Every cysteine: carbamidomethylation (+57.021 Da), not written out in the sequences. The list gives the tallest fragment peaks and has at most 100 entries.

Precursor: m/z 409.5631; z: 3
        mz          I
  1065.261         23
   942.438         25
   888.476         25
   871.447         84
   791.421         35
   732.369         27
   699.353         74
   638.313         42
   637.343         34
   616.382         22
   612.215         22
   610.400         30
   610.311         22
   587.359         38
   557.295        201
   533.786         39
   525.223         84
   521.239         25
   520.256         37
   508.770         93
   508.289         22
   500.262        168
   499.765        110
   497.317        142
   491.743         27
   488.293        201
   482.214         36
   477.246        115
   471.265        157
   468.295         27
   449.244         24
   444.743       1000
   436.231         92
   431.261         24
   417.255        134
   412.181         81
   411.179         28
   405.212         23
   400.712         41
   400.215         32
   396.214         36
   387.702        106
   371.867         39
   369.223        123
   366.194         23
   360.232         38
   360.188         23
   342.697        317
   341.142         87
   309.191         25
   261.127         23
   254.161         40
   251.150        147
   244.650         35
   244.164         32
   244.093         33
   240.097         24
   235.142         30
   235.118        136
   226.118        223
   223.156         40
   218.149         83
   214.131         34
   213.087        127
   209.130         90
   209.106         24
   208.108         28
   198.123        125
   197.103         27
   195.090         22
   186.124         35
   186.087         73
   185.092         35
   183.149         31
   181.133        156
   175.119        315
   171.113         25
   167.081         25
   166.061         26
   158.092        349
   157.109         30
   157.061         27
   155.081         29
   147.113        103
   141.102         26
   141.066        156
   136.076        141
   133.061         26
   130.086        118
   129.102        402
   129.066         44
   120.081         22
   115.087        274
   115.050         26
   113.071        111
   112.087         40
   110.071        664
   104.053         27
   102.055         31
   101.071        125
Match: LPQPHERPPR
Assignment confidence: high
Theoretical neutral mass: 1225.6680 Da
Matched intensity: 42%
From protein: Translation machinery-associated protein 20 (NCU08678, Q7S8V7)
Protein's organism: Neurospora crassa
Ions assigned:
101.07 immonium Q
102.06 immonium E
110.07 immonium H
112.09 immonium R-NH3
157.11 y1-H2O+
158.09 y1-NH3+
175.12 y1+
183.15 a2+
254.16 y2-H2O+
369.22 y3+
371.87 y9+++
387.70 y6-NH3++
396.21 y6++
436.23 y7-NH3++
444.74 y7++
499.77 y8-H2O++
500.26 y8-NH3++
508.29 y4-NH3+
508.77 y8++
520.26 internal PHER
557.30 y9++
637.34 y5-NH3+
791.42 y6+
871.45 y7-NH3+
888.48 y7+

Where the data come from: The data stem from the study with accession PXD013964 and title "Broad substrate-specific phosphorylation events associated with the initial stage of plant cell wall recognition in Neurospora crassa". The origin of the sample is Neurospora crassa. Experimental condition: strain: FGSC 2489; genotype: wild type; medium: Vogel's salts, pre-grown on 2% sucrose; treatment: glucomannodextrins; dose: 2 mM; time: 2 minute. Proteins were digested with trypsin. Data were collected on Q Exactive.